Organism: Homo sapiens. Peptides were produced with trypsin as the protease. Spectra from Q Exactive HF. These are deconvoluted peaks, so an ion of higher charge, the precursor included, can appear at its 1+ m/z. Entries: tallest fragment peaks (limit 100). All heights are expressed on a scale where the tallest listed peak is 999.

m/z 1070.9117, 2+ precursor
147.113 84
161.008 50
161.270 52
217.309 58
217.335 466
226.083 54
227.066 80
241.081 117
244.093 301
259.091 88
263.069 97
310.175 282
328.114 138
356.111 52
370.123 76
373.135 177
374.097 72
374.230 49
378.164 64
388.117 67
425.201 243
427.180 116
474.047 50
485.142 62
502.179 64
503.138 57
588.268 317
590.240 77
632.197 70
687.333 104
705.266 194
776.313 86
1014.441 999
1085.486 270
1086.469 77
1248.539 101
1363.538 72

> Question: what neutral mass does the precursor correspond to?
(m/z − 1.00728) × 2 = 2139.809 Da.

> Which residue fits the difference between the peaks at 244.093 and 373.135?
For a gap of 129.042, the match is glutamate (E), with residue mass 129.043.

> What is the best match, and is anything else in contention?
{"DQEEEM[Oxidation]DYAPDDVYDYK": "99%"}

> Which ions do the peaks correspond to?
147.113	y1
310.175	y2
425.201	y3
588.268	y4
687.333	y5
1014.441	y8
1085.486	y9
1248.539	y10
244.093	b2
373.135	b3
502.179	b4
226.083	b2-18
227.066	b2-17
356.111	b3-17
241.081	int(EE-18)
259.091	int(EE)
263.069	int(M[Oxidation]D)
328.114	int(PDD)
378.164	int(DVY)
427.180	int(PDDV)
590.240	int(PDDVY)

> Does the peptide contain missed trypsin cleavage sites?
None were missed.

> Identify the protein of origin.
RNA polymerase II-associated factor 1 homolog (PAF1, Q8N7H5), residues 274 to 290.

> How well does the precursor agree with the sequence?
theoretical_mz=1070.9124; error=-0.7 ppm.

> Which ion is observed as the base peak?
Ion y8 is the peak at m/z 1014.441: the last 8 residues (PDDVYDYK), charge 1+.